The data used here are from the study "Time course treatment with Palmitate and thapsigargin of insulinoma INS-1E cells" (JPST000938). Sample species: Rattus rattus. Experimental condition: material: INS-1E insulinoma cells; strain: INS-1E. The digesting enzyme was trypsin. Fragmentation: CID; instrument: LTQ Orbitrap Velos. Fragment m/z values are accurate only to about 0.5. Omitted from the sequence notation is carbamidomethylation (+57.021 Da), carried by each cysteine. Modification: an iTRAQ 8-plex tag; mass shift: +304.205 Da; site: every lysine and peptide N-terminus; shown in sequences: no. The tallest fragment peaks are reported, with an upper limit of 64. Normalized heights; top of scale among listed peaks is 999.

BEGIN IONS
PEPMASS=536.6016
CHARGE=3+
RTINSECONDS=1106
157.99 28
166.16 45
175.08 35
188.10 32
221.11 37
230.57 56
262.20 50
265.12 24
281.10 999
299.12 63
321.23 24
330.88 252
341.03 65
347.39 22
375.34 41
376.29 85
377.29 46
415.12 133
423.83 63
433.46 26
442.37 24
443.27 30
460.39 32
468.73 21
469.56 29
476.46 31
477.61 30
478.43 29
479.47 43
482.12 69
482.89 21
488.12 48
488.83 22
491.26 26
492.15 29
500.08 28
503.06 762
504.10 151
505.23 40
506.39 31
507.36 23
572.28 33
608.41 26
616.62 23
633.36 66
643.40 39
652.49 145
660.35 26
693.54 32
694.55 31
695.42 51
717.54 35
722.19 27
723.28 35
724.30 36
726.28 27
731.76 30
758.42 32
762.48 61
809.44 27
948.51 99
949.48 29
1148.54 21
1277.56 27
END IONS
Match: AQEEADAEERR (99%)
Chemical formula: C57[13C]7H106N21[15N]O26; Calculated mass: 1606.7854 Da; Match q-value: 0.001; Source protein: Neurosecretory protein VGF (Vgf, P20156); Protein positions: 588-598; Order not shown by the fragments: Q2-E3, A5-D6, A7-E8
Ions assigned: 166.16 y2^2; 175.08 y1; 330.88 y5^2; 376.29 b1; 415.12 y7-17^2 or y7-18^2; 423.83 y7^2; 442.37 y3-18; 443.27 y3-17; 460.39 y3; 572.28 y4-17; 633.36 b3; 660.35 y5; 717.54 b10^2; 762.48 b4; 948.51 b6; 949.48 b6 iso1; 1148.54 b8; 1277.56 b9